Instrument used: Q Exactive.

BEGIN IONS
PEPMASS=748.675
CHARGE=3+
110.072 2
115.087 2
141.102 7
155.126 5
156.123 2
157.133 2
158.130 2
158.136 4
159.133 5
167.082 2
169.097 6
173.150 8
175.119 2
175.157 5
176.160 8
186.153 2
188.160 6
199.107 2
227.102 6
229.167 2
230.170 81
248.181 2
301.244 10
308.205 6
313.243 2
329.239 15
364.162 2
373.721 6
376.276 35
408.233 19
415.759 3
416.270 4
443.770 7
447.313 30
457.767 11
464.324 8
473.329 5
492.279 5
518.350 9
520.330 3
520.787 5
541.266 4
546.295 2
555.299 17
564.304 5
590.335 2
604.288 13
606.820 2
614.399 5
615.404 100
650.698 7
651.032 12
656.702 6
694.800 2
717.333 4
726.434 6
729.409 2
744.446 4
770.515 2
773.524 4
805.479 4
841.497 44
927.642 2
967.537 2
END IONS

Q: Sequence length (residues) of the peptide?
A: The peptide has 16 residues.

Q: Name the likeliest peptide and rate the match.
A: {"[+229.1629]-VSSSRS[+79.9663]VS[+79.9663]GS[+79.9663]PEPAAK[+229.1629]": "98%"}

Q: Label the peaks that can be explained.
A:
376.276,y(1)
447.313,y(2)
518.350,y(3)
615.404,y(4)
308.205,y(4)(2+)
744.446,y(5)
841.497,y(6)
329.239,b(1)
416.270,b(2)
590.335,b(4)
373.721,b(5)(2+)
726.434,y(5)-18
967.537,y(8)-98
729.409,b(5)-17
408.233,b(6)-98(2+)
457.767,b(7)-98(2+)
541.266,b(8)-98(2+)
301.244,a(1)
141.102,internal PA-28
169.097,internal PA
199.107,internal PE-28
227.102,internal PE
230.170,cleaved tag

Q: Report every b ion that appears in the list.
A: b1, b2, b4 and b5.

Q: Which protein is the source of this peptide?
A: Serine/arginine repetitive matrix protein 1 (SRRM1, Q8IYB3), residues 747 to 762.